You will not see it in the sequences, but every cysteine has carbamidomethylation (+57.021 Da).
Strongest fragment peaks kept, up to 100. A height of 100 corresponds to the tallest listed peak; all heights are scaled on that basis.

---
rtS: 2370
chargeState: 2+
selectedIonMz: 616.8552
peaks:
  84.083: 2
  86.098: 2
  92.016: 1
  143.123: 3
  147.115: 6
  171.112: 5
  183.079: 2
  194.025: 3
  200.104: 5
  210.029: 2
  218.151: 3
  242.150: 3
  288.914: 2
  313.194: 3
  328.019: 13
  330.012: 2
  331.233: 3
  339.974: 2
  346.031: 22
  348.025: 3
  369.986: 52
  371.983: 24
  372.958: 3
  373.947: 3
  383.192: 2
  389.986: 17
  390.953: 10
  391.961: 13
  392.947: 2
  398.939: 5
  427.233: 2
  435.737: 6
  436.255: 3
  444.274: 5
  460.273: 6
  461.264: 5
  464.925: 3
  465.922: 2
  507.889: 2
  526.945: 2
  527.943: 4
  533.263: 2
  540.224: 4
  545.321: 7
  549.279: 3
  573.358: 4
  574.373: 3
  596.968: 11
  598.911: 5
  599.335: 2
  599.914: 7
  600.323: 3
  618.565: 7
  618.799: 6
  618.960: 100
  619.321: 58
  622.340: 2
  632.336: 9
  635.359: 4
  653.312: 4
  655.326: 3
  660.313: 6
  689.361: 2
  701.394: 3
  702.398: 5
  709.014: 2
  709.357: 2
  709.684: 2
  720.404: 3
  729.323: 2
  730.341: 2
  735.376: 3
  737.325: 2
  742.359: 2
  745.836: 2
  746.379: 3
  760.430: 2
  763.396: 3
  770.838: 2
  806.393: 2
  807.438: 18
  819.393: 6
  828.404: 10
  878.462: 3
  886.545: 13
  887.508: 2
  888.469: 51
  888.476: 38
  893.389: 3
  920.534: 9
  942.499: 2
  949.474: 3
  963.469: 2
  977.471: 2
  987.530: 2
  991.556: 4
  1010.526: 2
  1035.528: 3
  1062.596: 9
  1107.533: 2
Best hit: AVAAISSCKVVK (99%)
Modifications: only the fixed ones | Chemical formula: C53H97N15O16S | Error: +0.0 ppm | Intensity explained: 17% | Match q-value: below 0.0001
Ions assigned: 147.115 [y1] | 720.404 [y6] | 807.438 [y7] | 920.534 [y8] | 991.556 [y9] | 1062.596 [y10] | 171.112 [b2] | 242.150 [b3] | 888.469 [b9] | 987.530 [b10] | 702.398 [y6-H2O] | 742.359 [b8-H2O] | 435.737 [b9-H2O²⁺] | 86.098 [imm(L/I)]

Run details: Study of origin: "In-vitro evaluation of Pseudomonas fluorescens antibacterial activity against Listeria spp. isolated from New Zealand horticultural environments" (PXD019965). Sample organism: Pseudomonas fluorescens. The sample: material: cells; medium: BHI broth; time: 24 h growth; extract: whole-cell lysate, tryptic digest. Digestion was done with trypsin. Note that the instrument was TripleTOF 6600.